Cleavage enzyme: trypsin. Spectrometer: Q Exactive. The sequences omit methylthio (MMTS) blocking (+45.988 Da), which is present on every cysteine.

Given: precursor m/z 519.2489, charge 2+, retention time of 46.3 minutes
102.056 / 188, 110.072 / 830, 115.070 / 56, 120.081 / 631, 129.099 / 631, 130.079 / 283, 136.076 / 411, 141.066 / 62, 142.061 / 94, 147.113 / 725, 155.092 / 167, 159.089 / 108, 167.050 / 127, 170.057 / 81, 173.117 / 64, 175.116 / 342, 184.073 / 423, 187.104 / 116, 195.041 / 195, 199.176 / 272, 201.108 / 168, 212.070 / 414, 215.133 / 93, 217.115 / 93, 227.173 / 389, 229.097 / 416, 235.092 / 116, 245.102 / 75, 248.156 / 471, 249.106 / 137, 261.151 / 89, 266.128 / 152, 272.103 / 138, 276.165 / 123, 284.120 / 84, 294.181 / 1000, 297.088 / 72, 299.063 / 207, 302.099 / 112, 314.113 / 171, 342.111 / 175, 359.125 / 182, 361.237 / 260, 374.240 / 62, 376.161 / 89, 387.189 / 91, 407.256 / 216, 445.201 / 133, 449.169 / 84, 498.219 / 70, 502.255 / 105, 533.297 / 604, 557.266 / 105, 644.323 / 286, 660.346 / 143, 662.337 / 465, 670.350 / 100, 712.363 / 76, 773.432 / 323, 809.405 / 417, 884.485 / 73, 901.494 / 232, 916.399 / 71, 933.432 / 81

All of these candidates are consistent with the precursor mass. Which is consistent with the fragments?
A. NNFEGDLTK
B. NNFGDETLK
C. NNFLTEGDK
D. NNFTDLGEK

Best fit: A

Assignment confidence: firm
Explained peaks:
- y1, 147.113
- imm F, 120.081
- y5, 533.297
- y2, 248.156
- y6, 662.337
- y7, 809.405
- b2, 229.097
- b2-NH3, 212.070
- y6-H2O, 644.323
- imm E, 102.056
- int. EGD, 302.099
- int. GDLT, 387.189
- b3, 376.161
- int. FEGD, 449.169